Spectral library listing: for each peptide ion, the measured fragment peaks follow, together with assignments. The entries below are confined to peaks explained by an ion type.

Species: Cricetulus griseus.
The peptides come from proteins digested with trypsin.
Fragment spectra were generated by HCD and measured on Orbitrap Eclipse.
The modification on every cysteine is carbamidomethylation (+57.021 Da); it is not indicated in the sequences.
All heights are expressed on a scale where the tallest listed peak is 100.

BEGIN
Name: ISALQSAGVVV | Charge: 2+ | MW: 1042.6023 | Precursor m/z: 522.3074
> 118.086 65 y1,
> 173.128 24 a2,
> 201.124 21 b2,
> 217.154 100 y2,
> 254.150 23 b3-H2O,
> 272.160 18 b3,
> 400.222 16 int(SALQ),
> 513.302 19 b5,
> 600.335 18 b6,
> 710.378 19 b8-H2O,
> 728.395 47 b8,
> 809.450 15 b9-H2O,
> 827.462 39 b9
END
Probability: 0.99

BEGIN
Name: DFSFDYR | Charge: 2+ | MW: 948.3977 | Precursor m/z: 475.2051
> 120.080 70 F immonium,
> 136.076 25 Y immonium,
> 175.118 12 y1,
> 235.107 100 a2,
> 263.102 11 b2,
> 321.157 5 y2-NH3,
> 338.182 53 y2,
> 453.207 10 y3,
> 600.272 12 y4,
> 687.308 54 y5
END
Probability: 0.99